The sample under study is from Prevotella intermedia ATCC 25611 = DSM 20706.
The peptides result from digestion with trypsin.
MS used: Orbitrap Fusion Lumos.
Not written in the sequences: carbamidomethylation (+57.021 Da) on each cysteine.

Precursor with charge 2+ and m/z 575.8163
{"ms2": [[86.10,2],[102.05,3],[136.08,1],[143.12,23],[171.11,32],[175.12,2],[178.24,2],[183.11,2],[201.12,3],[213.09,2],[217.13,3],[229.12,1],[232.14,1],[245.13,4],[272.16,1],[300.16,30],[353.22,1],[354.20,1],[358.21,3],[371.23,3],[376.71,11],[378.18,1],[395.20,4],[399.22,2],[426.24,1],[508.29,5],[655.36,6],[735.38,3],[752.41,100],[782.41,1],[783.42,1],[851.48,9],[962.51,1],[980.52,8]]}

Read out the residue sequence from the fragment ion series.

For precursor m/z 575.8163 and charge 2+: neutral mass 1149.618 Da.

The y series is read from the C-terminus and starts from water plus a proton (19.018):
y1 175.12: +156.10 = R
y2 232.14: +57.02 = G
y3 395.20: +163.06 = Y
y4 508.29: +113.09 = L/I
y5 655.36: +147.07 = F
y6 752.41: +97.05 = P
y7 851.48: +99.07 = V
y8 980.52: +129.04 = E
Remainder from the last y ion to MH+: 170.11 = maybe A + V, or G + L/I; order not shown

b-ion ladder, read starting at the N-terminus, from a single proton (1.007):
b2 171.11: +170.10 = maybe A + V, or G + L/I; order not shown
b3 300.16: +129.05 = E
b4 399.22: +99.06 = V

So far the sequence reads <gap 170.10>EVPFLYGR, with masses in place of the unread parts. L stands for leucine or isoleucine, which have the same mass.

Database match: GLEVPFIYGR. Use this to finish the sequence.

170.10: GL, 170.106 by calculation
The peptide's calculated mass is 1149.618 Da.

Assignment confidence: near certain, 99%
Fragment assignments: 752.41: y6; 171.11: b2; 300.16: b3; 143.12: a2; 376.71: y6²⁺; 851.48: y7; 980.52: y8; 655.36: y5; 508.29: y4; 245.13: internal-PF; 395.20: y3; 201.12: internal-EV-CO; 102.05: imm. E; 358.21: internal-PFI; 735.38: y6-NH3; 217.13: internal-PF-CO; 371.23: a4; 86.10: imm. L/I; 175.12: y1; 399.22: b4; 272.16: a3; 229.12: internal-EV; 136.08: imm. Y; 962.51: y8-H2O; 232.14: y2; 426.24: y7²⁺; 378.18: y3-NH3